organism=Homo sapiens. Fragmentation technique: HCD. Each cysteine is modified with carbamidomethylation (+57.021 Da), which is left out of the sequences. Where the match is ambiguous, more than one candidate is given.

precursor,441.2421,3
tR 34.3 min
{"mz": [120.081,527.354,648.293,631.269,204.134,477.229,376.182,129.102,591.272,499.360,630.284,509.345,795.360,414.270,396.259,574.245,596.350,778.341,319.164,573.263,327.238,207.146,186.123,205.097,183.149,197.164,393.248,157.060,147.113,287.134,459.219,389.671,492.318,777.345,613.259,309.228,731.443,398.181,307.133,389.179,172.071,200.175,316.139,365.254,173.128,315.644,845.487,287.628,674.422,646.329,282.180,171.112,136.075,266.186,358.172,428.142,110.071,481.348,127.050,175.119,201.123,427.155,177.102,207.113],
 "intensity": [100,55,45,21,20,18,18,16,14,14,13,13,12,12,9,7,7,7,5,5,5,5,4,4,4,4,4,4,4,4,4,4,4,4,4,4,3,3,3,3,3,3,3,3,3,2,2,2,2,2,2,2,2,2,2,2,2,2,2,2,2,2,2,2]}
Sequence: KVVSIFGNTGDGK (prob. 0.99)
Modified residues: none | Calculated mass: 1320.7038 Da | Precursor error: +0.5 ppm | Bond coverage: 10 of 12 | Source protein: Zinc finger FYVE domain-containing protein 1 (ZFYVE1, Q9HBF4) | Location: 181-193 | Organism: Homo sapiens | Order taken from the database: K1-V3
Peaks accounted for: 147.113 is y1; 204.134 is y2; 319.164 is y3; 376.182 is y4; 477.229 is y5; 591.272 is y6; 648.293 is y7; 795.360 is y8; 398.181 is y8++; 327.238 is b3; 414.270 is b4; 527.354 is b5; 674.422 is b6; 731.443 is b7; 845.487 is b8; 129.102 is y1-H2O; 186.123 is y2-H2O; 358.172 is y4-H2O; 459.219 is y5-H2O; 573.263 is y6-H2O; 574.245 is y6-NH3; 287.134 is y6-H2O++; 287.628 is y6-NH3++; 630.284 is y7-H2O; 631.269 is y7-NH3; 315.644 is y7-H2O++; 316.139 is y7-NH3++; 777.345 is y8-H2O; 778.341 is y8-NH3; 389.179 is y8-H2O++; 389.671 is y8-NH3++; 309.228 is b3-H2O; 396.259 is b4-H2O; 509.345 is b5-H2O; 200.175 is a2; 499.360 is a5; 172.071 is internal-GN; 173.128 is internal-SI-CO; 177.102 is internal-FG-CO; 201.123 is internal-SI; 205.097 is internal-FG; 120.081 is immonium F